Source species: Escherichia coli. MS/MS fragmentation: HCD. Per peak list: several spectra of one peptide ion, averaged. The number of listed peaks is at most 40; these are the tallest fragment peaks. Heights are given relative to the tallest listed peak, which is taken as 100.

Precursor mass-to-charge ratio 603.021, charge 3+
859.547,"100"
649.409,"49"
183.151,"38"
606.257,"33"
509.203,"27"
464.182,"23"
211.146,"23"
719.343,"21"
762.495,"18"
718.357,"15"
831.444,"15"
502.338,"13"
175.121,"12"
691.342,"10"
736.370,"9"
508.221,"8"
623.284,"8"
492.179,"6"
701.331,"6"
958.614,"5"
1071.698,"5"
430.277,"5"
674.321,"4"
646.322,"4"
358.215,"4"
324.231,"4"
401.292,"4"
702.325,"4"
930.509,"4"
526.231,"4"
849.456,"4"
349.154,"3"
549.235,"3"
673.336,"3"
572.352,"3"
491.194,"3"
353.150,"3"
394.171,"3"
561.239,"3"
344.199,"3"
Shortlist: {"[Carbamidomethyl]-QPQDPLLVPLFTLIR": "fairly high, 90%", "QPQD[Carbamidomethyl]PLLVPLFTLIR": "very low, 10%"}
Same sequence; the site is what is uncertain.
Modified residues: carbamidomethylation on the N-terminus
Share of listed intensity explained: 84%
Cleavages seen: 10 of 14
Protein match: Chaperone protein YcdY (ycdY, P75915)
Residues: 18-32
Protein's organism: Escherichia coli
Marked peaks (top candidate):
  175.12 y1
  401.29 y3
  502.34 y4
  649.41 y5
  762.50 y6
  859.55 y7
  430.28 y7 2+
  958.61 y8
  1071.70 y9
  526.23 b4
  623.28 b5
  736.37 b6
  849.46 b7
  394.17 b3-NH3
  508.22 b4-H2O
  509.20 b4-NH3
  606.26 b5-NH3
  718.36 b6-H2O
  719.34 b6-NH3
  831.44 b7-H2O
  930.51 b8-H2O
  183.15 PL-CO internal
  211.15 PL internal
  324.23 PLL internal
  358.22 PLF internal
  572.35 PLFTL internal